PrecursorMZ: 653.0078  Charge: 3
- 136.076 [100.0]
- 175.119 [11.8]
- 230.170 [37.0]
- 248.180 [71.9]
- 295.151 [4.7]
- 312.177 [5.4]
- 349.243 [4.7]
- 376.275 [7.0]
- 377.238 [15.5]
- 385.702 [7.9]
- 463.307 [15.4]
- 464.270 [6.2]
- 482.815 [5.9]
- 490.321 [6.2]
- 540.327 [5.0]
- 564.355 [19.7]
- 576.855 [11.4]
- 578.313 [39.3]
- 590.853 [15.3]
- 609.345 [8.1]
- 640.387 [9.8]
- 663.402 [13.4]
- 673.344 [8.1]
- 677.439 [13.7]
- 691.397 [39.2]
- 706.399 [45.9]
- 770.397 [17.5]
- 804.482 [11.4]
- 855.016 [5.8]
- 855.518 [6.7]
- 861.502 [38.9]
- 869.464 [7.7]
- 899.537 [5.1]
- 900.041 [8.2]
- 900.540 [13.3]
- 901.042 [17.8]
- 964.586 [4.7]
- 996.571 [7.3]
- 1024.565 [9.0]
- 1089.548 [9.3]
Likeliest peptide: (tmt)-FSNLLGYYPTIM(ox)HR
Probability correct: 99%
Alternatives: none found
Chemical formula: C88[13C]4H138N21[15N]O23S
Share of listed intensity explained: 65%
Backbone bonds with an ion: 11 of 13
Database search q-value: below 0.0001
Measured neutral mass: 1956.002 Da
Order taken from the database: T10-M12
Peaks accounted for:
  136.076 imm. Y
  175.119 y1
  230.170 intact tag
  295.151 y2-NH3
  312.177 y2
  349.243 a1
  377.238 b1
  385.702 y6++
  464.270 b2
  578.313 b3
  609.345 y5-CH4SO
  663.402 a4
  673.344 y5
  691.397 b4
  706.399 y6-CH4SO
  770.397 y6
  804.482 b5
  861.502 b6
  869.464 y7-CH4SO
  996.571 a7
  1024.565 b7
  1089.548 y9-CH4SO

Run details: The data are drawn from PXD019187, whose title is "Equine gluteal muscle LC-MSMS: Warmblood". The sample under study is from Equus caballus. Experimental condition: strain: Warmblood; material: gluteus medius muscle; mixed groups: myofibrillar myopathy and control horses in one TMT10 set; extract: RIPA buffer protein extract, tryptic peptides. The protease here was trypsin. For these measurements the instrument was Q Exactive HF.